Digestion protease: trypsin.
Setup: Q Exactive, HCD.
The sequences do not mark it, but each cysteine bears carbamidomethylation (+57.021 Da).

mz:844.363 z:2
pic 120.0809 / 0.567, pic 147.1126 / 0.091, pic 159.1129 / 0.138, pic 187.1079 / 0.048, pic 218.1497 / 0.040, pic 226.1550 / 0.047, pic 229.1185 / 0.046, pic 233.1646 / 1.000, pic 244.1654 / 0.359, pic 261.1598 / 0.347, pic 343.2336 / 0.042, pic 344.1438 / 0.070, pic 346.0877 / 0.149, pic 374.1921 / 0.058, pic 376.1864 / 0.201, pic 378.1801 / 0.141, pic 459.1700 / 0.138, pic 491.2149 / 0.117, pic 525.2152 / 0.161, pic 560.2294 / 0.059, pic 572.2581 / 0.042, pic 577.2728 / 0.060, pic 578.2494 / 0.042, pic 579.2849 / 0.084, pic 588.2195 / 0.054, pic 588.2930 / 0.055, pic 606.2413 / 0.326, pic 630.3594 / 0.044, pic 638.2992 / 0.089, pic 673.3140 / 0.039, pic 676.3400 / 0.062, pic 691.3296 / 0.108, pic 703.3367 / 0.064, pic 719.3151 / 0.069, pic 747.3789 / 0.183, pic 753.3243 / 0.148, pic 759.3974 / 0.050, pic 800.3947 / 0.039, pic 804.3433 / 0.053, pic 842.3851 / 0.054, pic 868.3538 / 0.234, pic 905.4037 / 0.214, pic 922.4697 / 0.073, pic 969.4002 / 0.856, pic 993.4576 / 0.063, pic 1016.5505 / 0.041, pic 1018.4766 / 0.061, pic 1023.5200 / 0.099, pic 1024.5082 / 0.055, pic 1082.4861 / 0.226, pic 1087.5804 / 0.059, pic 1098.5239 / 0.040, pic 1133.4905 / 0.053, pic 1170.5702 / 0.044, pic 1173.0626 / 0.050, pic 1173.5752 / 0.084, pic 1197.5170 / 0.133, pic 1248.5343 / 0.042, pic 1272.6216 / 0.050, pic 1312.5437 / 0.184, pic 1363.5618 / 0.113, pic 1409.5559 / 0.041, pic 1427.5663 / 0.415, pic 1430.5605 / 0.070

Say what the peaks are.
147.11: y1 +K; 218.15: y2 +A; 378.18: y3 +C; 525.22: y4 +M[Oxidation]; 638.30: y5 +I; 753.32: y6 +D; 868.35: y7 +D; 969.40: y8 +T; 1082.49: y9 +I; 1197.52: y10 +D; 1312.54: y11 +D; 1427.57: y12 +D; 261.16: b2 +FL; 376.19: b3 +D; 491.21: b4 +D; 606.24: b5 +D; 905.40: y8-CH4SO; 1248.53: y11-CH4SO; 1363.56: y12-CH4SO; 1409.56: y12-H2O; 233.16: a2; 578.25: a5; 229.12: int(LD); 344.14: int(LDD); 346.09: int(DDD); 459.17: int(LDDD); 120.08: imm(F)

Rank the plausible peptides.
FLDDDITDDIM[Oxidation]CAK [very high, 99%]
Likely co-fragmented peptide: SVPPSASHVAPTETFTYEWTVPK, charge 3, m/z 844.42; its peaks: 187.11: b2; 244.17: y2; 343.23: y3; 630.36: y5; 759.40: y6; 922.47: y7; 1023.52: y8